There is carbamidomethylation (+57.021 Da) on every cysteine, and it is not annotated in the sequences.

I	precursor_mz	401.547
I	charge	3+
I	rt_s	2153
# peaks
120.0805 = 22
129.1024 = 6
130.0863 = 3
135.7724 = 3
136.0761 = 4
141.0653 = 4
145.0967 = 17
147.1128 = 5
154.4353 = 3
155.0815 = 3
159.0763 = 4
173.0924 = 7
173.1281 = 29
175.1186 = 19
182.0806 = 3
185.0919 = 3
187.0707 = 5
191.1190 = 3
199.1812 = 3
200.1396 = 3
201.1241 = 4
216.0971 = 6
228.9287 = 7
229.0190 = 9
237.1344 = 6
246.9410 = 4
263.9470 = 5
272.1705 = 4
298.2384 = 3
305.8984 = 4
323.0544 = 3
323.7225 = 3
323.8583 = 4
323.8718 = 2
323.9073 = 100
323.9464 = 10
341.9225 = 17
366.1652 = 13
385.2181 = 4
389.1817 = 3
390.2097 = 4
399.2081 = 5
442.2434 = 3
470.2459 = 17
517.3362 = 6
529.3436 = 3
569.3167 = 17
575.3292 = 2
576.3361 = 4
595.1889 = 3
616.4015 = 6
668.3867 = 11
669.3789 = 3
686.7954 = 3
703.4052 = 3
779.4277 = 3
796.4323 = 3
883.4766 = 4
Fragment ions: y1 175.1186, y3 399.2081, y4 470.2459, y5 569.3167, y6 668.3867, y7 796.4323, y8 883.4766, y8^2+ 442.2434, b2 173.0924, y7-NH3 779.4277, y7-NH3^2+ 390.2097, b2-H2O 155.0815, b4-H2O 389.1817, a2 145.0967, imm F 120.0805
Interpretation: TAFSQVVASHR
Posterior probability: 99%
PTMs: none | Calculated monoisotopic mass: 1201.6204 Da | Explained intensity: 30% | Cleavages seen: 8 of 10 | Protein match: Melanoma-associated antigen D4 (MAGED4, Q96JG8) | Taxon: Homo sapiens | Precursor neutral mass: 1201.619 Da

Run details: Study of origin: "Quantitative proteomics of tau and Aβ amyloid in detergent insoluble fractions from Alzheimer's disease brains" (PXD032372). The sample analysed here came from Homo sapiens. Sample details: material: frontal cortex; clinical group: Alzheimer's disease. Cleavage enzyme: trypsin. Precursors were fragmented using HCD; instrument: Orbitrap Eclipse.